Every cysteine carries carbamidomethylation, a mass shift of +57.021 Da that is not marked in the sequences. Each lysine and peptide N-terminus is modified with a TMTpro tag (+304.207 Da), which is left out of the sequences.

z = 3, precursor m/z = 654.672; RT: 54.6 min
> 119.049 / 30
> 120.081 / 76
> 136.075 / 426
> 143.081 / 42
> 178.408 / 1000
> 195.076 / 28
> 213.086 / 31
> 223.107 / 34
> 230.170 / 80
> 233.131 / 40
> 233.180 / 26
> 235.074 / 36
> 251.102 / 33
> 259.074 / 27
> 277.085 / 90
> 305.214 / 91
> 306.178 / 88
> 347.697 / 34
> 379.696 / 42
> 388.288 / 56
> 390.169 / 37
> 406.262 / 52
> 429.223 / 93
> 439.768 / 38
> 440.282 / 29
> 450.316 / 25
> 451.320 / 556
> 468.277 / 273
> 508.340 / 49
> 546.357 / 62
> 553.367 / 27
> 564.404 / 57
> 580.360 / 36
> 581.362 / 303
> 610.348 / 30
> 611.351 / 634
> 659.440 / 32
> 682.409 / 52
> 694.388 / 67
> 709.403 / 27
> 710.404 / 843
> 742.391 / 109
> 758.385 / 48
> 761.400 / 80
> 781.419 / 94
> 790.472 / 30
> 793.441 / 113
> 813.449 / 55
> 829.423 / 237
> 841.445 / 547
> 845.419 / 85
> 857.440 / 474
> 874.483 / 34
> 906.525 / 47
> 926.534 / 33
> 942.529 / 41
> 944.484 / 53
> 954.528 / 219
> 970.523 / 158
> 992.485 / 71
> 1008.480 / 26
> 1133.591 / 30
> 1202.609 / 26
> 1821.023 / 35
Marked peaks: 451.320 is y1 +K, 611.351 is y2 +C, 306.178 is y2++, 742.391 is y3 +M, 829.423 is y4 +S, 992.485 is y5 +Y, 468.277 is b1 +Y, 581.362 is b2 +L, 710.404 is b3 +E, 857.440 is b4 +M[Oxidation], 970.523 is b5 +I, 1133.591 is b6 +Y, 793.441 is b4-CH4SO, 906.525 is b5-CH4SO, 1202.609 is b7-H2O, 440.282 is a1, 553.367 is a2, 682.409 is a3, 942.529 is a5, 223.107 is YS-CO internal, 251.102 is YS internal, 259.074 is EM[Oxidation]-H2O internal, 277.085 is EM[Oxidation] internal, 390.169 is LEM[Oxidation] internal, 136.075 is Imm-Y, 305.214 is whole tag
Candidate peptides:
#1 YLEM[Oxidation]IYSMCK 99%
PTMs: oxidation on M4
Elemental formula: C75[13C]14H142N14[15N]4O24S3
Bond coverage: 9 of 9
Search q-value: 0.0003
Source protein: Importin-7 (IPO7, O95373)
Protein positions: 714-723
Species: Homo sapiens
Precursor neutral mass: 1960.994 Da
Residues whose order the peaks leave open: none

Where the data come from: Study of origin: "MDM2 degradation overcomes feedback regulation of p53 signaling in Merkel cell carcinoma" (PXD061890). The sample was prepared from Homo sapiens. Enzyme: trypsin. Fragmentation: HCD; instrument: Orbitrap Fusion Lumos.